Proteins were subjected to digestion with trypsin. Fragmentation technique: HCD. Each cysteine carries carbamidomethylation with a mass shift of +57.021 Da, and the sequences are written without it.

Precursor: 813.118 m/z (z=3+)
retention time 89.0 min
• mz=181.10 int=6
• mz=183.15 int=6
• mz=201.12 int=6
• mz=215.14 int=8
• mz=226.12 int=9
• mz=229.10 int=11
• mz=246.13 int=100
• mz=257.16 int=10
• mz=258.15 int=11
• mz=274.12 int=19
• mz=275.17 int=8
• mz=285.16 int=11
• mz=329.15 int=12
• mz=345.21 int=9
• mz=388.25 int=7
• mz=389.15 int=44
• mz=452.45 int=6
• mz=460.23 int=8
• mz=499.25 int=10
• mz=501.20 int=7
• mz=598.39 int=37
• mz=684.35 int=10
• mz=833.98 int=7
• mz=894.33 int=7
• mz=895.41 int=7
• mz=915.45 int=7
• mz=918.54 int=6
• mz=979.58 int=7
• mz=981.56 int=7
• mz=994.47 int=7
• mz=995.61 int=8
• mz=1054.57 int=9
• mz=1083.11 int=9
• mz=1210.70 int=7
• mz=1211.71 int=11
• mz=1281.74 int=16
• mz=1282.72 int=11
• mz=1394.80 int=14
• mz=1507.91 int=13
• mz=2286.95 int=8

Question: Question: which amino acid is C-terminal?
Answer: It is lysine (K).

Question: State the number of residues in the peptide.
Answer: A total of 22 residues.

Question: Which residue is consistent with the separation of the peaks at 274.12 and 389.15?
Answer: They sit 115.03 apart, and that matches aspartate (D) (residue mass 115.03).

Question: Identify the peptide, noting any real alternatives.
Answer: CIDVNAVSALLASQHFLPLLQK (firm)

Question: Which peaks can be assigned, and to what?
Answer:
- y2, 275.17
- y3, 388.25
- y5, 598.39
- y8, 995.61
- y10, 1210.70
- y11, 1281.74
- y12, 1394.80
- y13, 1507.91
- y17 2+, 918.54
- b2, 274.12
- b3, 389.15
- y2-H2O, 257.16
- y2-NH3, 258.15
- a2, 246.13
- VNA internal, 285.16
- DVN internal, 329.15

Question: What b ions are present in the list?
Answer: b2 and b3.

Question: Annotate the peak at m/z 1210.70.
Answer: The peak at m/z 1210.70 is the ion y10, which here means the last 10 residues (SQHFLPLLQK), charge 1+.

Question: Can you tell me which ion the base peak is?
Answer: The ion at m/z 246.13 is a2, corresponding to the first 2 residues (CI), charge 1+, minus CO.